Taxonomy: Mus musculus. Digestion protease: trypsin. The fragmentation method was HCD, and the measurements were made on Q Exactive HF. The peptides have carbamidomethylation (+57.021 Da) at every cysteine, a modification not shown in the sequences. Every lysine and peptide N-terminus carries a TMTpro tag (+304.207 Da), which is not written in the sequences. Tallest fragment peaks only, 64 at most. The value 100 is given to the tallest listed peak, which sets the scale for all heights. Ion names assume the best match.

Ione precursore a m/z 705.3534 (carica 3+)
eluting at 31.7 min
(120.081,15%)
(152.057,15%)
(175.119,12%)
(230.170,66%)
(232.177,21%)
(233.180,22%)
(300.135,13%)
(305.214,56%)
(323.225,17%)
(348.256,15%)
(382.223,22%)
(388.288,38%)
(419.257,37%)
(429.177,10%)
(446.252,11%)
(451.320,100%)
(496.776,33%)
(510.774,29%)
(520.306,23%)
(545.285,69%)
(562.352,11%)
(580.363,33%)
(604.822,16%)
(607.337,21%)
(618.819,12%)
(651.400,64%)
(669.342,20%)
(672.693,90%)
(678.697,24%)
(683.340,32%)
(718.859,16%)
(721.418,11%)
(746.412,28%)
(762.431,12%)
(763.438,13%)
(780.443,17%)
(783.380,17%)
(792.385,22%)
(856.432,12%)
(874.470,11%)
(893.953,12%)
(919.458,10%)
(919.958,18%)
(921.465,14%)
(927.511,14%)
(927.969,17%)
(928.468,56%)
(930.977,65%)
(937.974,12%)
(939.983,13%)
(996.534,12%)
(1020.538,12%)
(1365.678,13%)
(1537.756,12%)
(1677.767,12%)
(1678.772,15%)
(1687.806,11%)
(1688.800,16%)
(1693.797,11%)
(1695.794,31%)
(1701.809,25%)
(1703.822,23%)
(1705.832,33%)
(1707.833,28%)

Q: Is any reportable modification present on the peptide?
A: Yes, the following: phosphorylation on S7.

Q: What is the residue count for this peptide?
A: A total of 12 residues.

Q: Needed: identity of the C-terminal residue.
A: K (lysine).

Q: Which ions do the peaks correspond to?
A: 451.320 y1, 580.363 y2, 651.400 y3, 780.443 y4, 927.511 y5, 1695.794 y11, 419.257 b1, 520.306 b2, 607.337 b3, 763.438 b4, 382.223 b4++, 446.252 b5++, 1020.538 b6, 510.774 b6++, 562.352 y2-H2O, 762.431 y4-H2O, 996.534 y6-H3PO4, 1677.767 y11-H2O, 1678.772 y11-NH3, 746.412 b4-NH3, 874.470 b5-NH3, 545.285 b7-H3PO4++, 618.819 b8-H3PO4++, 1365.678 b9-H3PO4, 683.340 b9-H3PO4++, 718.859 b10-H3PO4++, 783.380 b11-H3PO4++, 672.693 precursor-H3PO4+++, 120.081 Imm-F, 305.214 cleaved tag

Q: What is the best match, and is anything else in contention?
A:
1. NTSRQES(ph)FEAEK - 99%

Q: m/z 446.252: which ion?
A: Peak m/z 446.252 -> b5++: the first 5 residues (NTSRQ), charge 2+.

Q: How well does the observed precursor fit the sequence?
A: The error is +2.2 ppm, given a calculated m/z of 705.3519.

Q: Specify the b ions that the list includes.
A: b1, b2, b3, b4, b5 and b6.